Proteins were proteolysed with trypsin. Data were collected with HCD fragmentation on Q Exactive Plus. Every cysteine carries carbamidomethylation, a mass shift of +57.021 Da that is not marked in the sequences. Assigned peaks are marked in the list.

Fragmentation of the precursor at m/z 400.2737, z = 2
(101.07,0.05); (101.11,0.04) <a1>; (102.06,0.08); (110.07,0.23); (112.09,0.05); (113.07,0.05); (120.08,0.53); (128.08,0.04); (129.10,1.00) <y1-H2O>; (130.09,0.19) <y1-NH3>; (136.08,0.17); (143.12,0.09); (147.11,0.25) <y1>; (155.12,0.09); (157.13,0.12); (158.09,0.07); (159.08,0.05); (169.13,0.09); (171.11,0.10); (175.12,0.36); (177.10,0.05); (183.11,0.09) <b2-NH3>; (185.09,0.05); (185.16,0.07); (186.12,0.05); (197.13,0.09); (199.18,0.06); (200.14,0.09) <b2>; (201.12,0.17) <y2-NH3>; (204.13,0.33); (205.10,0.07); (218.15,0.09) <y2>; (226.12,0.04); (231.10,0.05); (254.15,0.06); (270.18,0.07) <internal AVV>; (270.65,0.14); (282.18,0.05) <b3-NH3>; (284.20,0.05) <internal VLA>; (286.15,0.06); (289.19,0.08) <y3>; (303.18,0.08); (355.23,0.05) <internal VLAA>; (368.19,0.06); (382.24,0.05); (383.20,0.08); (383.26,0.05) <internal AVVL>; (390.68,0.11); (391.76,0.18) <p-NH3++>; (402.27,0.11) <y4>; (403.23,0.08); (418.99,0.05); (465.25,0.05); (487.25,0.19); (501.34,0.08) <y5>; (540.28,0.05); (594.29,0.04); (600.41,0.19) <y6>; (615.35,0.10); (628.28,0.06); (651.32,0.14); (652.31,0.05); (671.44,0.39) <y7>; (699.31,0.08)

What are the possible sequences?
KAVVLAAK - 99%